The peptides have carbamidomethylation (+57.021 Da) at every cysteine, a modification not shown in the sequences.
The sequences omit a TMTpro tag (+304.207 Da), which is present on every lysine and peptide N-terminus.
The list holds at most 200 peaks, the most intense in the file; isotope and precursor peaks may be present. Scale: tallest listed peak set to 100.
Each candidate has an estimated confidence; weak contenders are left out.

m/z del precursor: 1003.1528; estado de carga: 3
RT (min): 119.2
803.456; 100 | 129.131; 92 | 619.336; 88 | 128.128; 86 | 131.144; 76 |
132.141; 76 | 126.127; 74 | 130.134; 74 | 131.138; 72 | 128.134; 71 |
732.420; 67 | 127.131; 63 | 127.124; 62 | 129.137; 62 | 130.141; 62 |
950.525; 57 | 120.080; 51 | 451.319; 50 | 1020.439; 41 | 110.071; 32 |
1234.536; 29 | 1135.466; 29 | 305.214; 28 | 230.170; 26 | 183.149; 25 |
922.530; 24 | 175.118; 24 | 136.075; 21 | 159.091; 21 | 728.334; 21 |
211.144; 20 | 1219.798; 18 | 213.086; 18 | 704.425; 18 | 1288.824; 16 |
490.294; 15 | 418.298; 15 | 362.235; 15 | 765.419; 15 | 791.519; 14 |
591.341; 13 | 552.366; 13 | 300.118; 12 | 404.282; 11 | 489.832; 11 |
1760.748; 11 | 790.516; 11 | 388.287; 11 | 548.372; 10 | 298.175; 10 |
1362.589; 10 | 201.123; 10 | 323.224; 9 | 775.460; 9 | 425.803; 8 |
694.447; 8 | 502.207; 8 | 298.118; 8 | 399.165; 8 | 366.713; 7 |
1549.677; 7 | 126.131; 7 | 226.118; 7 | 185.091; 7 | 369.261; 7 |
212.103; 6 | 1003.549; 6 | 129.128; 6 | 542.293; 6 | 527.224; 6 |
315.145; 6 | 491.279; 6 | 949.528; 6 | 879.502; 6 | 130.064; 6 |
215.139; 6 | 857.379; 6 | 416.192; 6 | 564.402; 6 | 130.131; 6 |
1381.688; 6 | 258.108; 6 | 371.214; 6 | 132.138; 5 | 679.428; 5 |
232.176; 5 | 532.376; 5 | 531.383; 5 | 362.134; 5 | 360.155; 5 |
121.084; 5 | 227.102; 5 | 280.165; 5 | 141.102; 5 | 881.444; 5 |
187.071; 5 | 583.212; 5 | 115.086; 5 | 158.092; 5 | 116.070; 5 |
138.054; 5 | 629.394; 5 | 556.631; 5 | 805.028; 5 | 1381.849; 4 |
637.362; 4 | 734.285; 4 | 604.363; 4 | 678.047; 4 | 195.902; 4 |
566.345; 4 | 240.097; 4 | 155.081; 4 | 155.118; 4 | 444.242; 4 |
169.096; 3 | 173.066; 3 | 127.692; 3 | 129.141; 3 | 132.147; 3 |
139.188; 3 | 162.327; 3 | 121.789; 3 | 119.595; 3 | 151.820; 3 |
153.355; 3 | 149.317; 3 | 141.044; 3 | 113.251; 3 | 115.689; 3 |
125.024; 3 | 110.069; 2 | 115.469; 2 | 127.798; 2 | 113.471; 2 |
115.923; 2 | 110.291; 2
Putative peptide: GQELAFPLSPDWQVDYESYTW[+15.9949]R
Certainty: likely
Assigned peaks:
| m/z | ion |
|---|---|
| 803.456 | b5+ |
| 129.131 | reporter ion |
| 619.336 | b3+ |
| 128.128 | reporter ion |
| 131.144 | reporter ion |
| 132.141 | reporter ion |
| 126.127 | reporter ion |
| 130.134 | reporter ion |
| 131.138 | reporter ion |
| 128.134 | reporter ion |
| 732.420 | b4+ |
| 127.131 | reporter ion |
| 127.124 | reporter ion |
| 129.137 | reporter ion |
| 130.141 | reporter ion |
| 950.525 | b6+ |
| 120.080 | imm(F) |
| 1020.439 | y7+ |
| 1234.536 | y9+ |
| 1135.466 | y8+ |
| 305.214 | tag ion |
| 183.149 | internal PL-CO |
| 922.530 | a6+ |
| 175.118 | y1+ |
| 136.075 | imm(Y) |
| 159.091 | imm(W) |
| 728.334 | y5+ |
| 211.144 | internal PL |
| 213.086 | internal PD |
| 704.425 | a4+ |
| 490.294 | b2+ |
| 362.235 | b1+ |
| 591.341 | a3+ |
| 300.118 | internal SPD |
| 1760.748 | y13+ |
| 298.175 | internal PLS |
| 1362.589 | y10+ |
| 201.123 | internal LS |
| 775.460 | a5+ |
| 502.207 | y7-NH3++ |
| 399.165 | internal PDW |
| 126.131 | reporter ion |
| 185.091 | internal SP |
| 129.128 | reporter ion |
| 527.224 | internal PDWQ |
| 315.145 | internal WQ |
| 857.379 | y6+ |
| 130.131 | reporter ion |
| 258.108 | internal QE |
| 132.138 | reporter ion |
| 121.084 | imm(F) isotope |
| 280.165 | internal PLS-H2O |
| 158.092 | y1-NH3+ |
| 240.097 | internal QE-H2O |
| 129.141 | reporter ion |
| 132.147 | reporter ion |

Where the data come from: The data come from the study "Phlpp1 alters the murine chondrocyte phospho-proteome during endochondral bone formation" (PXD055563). The biological material was derived from Mus musculus. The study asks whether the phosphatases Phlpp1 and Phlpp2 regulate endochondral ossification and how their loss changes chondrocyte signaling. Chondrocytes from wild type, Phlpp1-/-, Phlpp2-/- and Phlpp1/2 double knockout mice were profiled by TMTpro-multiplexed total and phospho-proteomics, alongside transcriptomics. Conditions of this sample: material: chondrocytes; extract: total protein (unenriched); fraction: 03. Enzyme used for proteolysis: trypsin. Mass spectrometer used: Orbitrap Fusion Lumos.